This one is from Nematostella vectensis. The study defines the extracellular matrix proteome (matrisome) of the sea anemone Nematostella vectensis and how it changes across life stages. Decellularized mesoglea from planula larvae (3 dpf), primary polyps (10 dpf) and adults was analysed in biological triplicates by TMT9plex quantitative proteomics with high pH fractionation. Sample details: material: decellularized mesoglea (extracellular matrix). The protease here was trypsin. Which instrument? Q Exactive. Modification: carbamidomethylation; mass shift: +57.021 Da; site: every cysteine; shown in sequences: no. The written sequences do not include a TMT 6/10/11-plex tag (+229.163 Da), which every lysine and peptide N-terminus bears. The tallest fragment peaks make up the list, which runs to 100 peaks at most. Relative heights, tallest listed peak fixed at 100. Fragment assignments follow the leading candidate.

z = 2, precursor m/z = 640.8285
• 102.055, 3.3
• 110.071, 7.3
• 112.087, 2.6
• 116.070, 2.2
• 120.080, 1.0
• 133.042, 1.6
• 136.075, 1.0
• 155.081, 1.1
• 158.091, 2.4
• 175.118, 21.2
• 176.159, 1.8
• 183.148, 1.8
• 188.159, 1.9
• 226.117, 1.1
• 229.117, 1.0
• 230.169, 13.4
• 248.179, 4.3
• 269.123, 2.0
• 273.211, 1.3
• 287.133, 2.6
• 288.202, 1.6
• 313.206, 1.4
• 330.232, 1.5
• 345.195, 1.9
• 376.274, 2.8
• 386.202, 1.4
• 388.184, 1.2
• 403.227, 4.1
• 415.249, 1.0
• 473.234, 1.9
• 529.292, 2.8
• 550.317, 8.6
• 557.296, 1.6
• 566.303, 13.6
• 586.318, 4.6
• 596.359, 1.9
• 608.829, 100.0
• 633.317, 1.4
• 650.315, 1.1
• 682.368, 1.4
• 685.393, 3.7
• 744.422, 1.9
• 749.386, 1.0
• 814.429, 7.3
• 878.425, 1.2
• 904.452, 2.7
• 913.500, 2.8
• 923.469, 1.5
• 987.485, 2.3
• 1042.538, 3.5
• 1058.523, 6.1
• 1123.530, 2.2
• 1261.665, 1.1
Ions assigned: y1 (175.118); y3 (403.227); y6 (744.422); y7 (904.452); b3 (650.315); b4 (749.386); b5 (878.425); y1-NH3 (158.091); y2-NH3 (287.133); y3-NH3 (386.202); b2-CH4SO (473.234); b3-CH4SO (586.318); b5-CH4SO (814.429); b6-CH4SO (913.500); b7-CH4SO (1042.538); parent-CH4SO++ (608.829); imm E (102.055); imm R-NH3 (112.087); imm C(cam) (133.042); tag ion (230.169)
Proposed sequence: M(ox)CLVEVER (very likely)
Modified residues: oxidation on M1 | Formula: C50[13C]4H94N13[15N]O17S2 | Calculated mass: 1279.6467 Da | Precursor error: -3.3 ppm | Explained intensity: 67% | Backbone bonds with an ion: 6 of 7 | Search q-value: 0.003 | Protein: NADH-ubiquinone oxidoreductase 75 kDa subunit, mitochondrial (NEMVEDRAFT_v1g226219, A7RI03) | Neutral mass: 1279.642 Da | Order taken from the database: V6-E7